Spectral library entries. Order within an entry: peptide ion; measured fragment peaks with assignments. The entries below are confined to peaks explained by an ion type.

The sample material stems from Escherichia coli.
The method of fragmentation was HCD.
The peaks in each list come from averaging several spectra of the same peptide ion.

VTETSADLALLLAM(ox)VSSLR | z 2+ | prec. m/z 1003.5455
(175.12 40) y1, (183.11 27) b2-H2O,
(201.12 29) b2, (312.15 29) b3-H2O,
(375.24 37) y3, (462.27 38) y4,
(708.37 40) y6, (715.41 47) y7-CH4SO,
(779.41 86) y7, (828.50 54) y8-CH4SO,
(829.50 28) y8-CH4SO isotope, (892.49 75) y8,
(941.58 57) y9-CH4SO, (1005.57 100) y9,
(1054.67 54) y10-CH4SO, (1118.66 90) y10,
(1125.71 47) y11-CH4SO, (1189.70 69) y11,
(1417.81 28) y13
Conf.: very strong

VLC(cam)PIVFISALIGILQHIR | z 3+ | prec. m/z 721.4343
(175.12 24) y1, (183.15 30) PI-CO internal,
(185.16 61) a2, (211.14 36) PI internal,
(213.16 39) b2, (247.14 8) VF internal,
(288.20 10) y2, (310.21 31) PIV internal,
(373.19 28) b3, (425.26 13) y3,
(457.28 25) PIVF internal, (470.24 15) b4,
(553.32 20) y4, (570.37 9) PIVFI internal,
(666.40 29) y5, (740.95 9) y13++,
(779.49 15) y6, (790.48 7) y14++,
(836.51 100) y7, (895.56 12) y16++,
(949.59 49) y8, (1062.68 26) y9,
(1133.72 19) y10, (1220.75 52) y11,
(1333.83 19) y12, (1480.90 22) y13,
(1579.96 9) y14
Conf.: very strong